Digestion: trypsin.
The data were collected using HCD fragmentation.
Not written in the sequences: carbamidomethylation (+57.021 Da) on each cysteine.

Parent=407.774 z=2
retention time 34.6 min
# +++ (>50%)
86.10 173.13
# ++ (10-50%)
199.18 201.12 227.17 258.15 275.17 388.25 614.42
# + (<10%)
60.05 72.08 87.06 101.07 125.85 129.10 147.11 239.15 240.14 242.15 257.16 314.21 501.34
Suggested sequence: SLLLLQK
Reliability: 0.85
Lower-ranked matches: none of these, probability 0.15
Calculated monoisotopic mass: 813.5324 Da
Precursor neutral mass: 813.533 Da
Order taken from the database: S1-L2
Peak annotations:
60.05: a1
86.10: imm(L/I)
101.07: imm(Q)
129.10: y1-H2O
147.11: y1
173.13: a2
199.18: internal LL-CO
201.12: b2
227.17: internal LL
242.15: internal LQ
257.16: y2-H2O
258.15: y2-NH3
275.17: y2
314.21: b3
388.25: y3
501.34: y4
614.42: y5